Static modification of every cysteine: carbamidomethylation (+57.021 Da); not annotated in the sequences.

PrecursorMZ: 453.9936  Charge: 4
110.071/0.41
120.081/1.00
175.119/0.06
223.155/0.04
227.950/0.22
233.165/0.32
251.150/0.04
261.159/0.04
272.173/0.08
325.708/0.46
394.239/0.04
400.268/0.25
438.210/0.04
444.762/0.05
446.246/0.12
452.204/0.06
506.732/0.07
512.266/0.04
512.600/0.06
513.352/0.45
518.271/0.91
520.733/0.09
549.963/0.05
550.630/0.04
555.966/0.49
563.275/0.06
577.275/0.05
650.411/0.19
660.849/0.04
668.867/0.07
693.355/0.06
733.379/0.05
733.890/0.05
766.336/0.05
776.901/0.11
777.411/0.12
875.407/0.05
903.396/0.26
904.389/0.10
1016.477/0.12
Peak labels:
m/z 175.119: y1
m/z 272.173: y2
m/z 400.268: y3
m/z 513.352: y4
m/z 650.411: y5
m/z 325.708: y5(2+)
m/z 394.239: y6(2+)
m/z 444.762: y7(2+)
m/z 668.867: y10(2+)
m/z 446.246: y10(3+)
m/z 776.901: y12(2+)
m/z 518.271: y12(3+)
m/z 555.966: y13(3+)
m/z 261.159: b2
m/z 233.165: a2
m/z 223.155: HI-CO internal
m/z 251.150: HI internal
m/z 110.071: imm. H
m/z 120.081: imm. F
Best hit: FLSEYRETHHIKPR
Assignment confidence: almost certain
Modifications: none
Formula: C82H125N25O22
Calculated mass: 1811.9431 Da
Precursor error: +1.2 ppm
Matched intensity: 75%
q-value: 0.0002
Observed mass: 1811.945 Da

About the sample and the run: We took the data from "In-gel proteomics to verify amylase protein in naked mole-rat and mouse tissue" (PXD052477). Species in the dataset: Mus musculus and Heterocephalus glaber. Sample conditions: extract: in-gel tryptic digest. Proteins were proteolysed with trypsin. Note that the data were acquired on Orbitrap Exploris 480 with HCD fragmentation.